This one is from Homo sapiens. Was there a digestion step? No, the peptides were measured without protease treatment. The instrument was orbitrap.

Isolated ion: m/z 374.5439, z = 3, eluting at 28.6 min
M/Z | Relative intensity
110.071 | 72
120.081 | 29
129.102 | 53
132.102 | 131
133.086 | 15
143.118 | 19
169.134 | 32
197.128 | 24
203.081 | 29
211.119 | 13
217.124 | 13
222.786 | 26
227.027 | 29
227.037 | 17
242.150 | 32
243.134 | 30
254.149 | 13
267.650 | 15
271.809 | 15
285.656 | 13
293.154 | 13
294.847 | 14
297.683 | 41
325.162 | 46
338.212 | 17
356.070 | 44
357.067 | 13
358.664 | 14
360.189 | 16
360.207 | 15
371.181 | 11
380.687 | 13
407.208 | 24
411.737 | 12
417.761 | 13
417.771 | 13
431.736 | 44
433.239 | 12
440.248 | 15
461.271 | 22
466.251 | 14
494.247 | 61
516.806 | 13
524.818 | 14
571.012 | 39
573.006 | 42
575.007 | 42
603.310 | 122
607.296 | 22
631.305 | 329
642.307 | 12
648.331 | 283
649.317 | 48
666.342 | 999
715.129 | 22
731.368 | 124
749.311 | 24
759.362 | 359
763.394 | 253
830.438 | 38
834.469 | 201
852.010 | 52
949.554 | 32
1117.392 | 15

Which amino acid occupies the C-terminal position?
L/I, leucine or isoleucine.

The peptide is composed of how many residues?
Its length is 9 residues.

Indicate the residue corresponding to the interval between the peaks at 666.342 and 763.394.
That is a gap of 97.052, so it matches proline (P) (residue mass 97.053).

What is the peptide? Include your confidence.
RRHTDPVQL
Certainty: 99%
Other contenders: nothing close

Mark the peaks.
- immonium H, 110.071
- y1, 132.102
- internal PV-28, 169.134
- internal PV, 197.128
- b3-17^2, 217.124
- y2-18, 242.150
- y2-17, 243.134
- b4-17^2, 267.650
- b5-17^2, 325.162
- b7^2, 431.736
- b3-17, 433.239
- b5-18, 648.331
- b5-17, 649.317
- b5, 666.342
- b6, 763.394

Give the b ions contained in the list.
b5, b6 and b7.